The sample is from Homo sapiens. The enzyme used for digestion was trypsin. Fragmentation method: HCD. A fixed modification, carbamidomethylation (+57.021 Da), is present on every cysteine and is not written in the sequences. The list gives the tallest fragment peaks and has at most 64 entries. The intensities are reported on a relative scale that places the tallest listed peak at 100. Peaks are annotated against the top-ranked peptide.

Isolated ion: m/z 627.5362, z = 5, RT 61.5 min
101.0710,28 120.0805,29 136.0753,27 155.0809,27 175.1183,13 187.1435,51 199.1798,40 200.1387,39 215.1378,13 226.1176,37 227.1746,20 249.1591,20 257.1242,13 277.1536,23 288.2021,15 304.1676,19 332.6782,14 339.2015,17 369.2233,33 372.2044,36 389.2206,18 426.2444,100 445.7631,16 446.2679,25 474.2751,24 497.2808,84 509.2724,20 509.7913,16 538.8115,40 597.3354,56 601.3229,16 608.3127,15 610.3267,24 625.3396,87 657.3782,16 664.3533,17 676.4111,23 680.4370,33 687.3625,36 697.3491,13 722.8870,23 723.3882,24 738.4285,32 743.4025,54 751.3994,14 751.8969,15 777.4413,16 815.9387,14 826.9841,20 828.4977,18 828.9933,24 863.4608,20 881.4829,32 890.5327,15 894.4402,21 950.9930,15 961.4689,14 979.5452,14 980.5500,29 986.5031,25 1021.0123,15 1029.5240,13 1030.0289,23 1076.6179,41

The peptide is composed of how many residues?
Residues: 32.

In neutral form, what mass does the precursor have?
3132.645 Da. Working: subtract the proton mass 1.00728 from the m/z, then multiply by 5.

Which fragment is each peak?
y1 +R at 175.12, y3 +PP at 369.22, y4 +G at 426.24, y5 +A at 497.28, y6 +Q at 625.34, y7 +L at 738.43, y11 at 1076.62, y11++ at 538.81, y22++ at 1030.03, b5 at 664.35, b5++ at 332.68, b6 +L at 777.44, b6++ at 389.22, b7++ +L at 445.76, b8++ +G at 474.28, b9++ +A at 509.79, b12++ +GSG at 610.33, b14++ +PG at 687.36, b15++ +A at 722.89, b16++ +G at 751.40, b21++ at 1029.52, y6-NH3 at 608.31, b12-H2O++ at 601.32, b21-NH3++ at 1021.01, a1 at 101.07, internal GP at 155.08, internal LL-CO at 199.18, internal PGA at 226.12, internal LL at 227.17, internal QQ at 257.12, internal PGAL at 339.20, b15++ isotope at 723.39, b16++ isotope at 751.90

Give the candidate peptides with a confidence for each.
QRHELLLGAGSGPGAGQQQATPGALLQAGPPR, 0.99

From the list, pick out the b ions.
b5, b6, b7, b8, b9, b12, b14, b15, b16 and b21.